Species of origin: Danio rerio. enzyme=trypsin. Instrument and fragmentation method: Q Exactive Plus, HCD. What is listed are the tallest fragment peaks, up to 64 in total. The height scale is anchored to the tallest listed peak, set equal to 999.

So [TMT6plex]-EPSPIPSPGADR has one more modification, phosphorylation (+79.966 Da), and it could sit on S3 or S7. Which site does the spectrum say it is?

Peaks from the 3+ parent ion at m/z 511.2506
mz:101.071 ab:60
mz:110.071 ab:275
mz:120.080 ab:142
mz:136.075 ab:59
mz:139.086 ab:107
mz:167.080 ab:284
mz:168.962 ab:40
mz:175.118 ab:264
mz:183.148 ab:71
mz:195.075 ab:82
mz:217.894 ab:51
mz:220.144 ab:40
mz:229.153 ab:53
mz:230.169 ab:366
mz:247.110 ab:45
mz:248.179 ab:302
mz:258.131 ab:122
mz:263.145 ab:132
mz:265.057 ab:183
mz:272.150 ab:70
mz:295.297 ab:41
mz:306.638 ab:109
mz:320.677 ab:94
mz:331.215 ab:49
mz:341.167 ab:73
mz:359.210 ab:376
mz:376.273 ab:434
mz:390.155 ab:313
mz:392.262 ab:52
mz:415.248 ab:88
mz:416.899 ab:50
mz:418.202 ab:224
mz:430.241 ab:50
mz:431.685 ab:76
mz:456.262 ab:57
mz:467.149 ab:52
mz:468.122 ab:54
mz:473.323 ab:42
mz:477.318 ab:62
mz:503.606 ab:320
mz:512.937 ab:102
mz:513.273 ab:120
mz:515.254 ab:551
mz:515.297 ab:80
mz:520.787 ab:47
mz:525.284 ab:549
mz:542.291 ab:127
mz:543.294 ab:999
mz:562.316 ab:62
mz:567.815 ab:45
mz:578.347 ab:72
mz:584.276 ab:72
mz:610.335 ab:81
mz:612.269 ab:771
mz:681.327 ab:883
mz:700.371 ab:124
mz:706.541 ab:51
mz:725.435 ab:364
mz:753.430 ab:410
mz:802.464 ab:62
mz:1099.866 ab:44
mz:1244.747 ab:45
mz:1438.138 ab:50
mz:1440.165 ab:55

The modified site is S7, giving [TMT6plex]-EPSPIPS[Phospho]PGADR. ion(s): y7++ at 390.155, b3+ at 543.294 and b5+ at 753.430 | fits: S7 | does not fit: S3.

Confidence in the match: confident, 99%
Interpreted peaks:
ion	m/z
y1+	175.118
tag ion	230.169
y5++	258.131
PS[Phospho] internal	265.057
a1+	331.215
y7-H3PO4++	341.167
b1+	359.210
y7++	390.155
y4+	418.202
b2+	456.262
y5+	515.254
a3+	515.297
b3-H2O+	525.284
b3+	543.294
y6-H3PO4+	584.276
y7-H3PO4+	681.327
a5+	725.435
b5+	753.430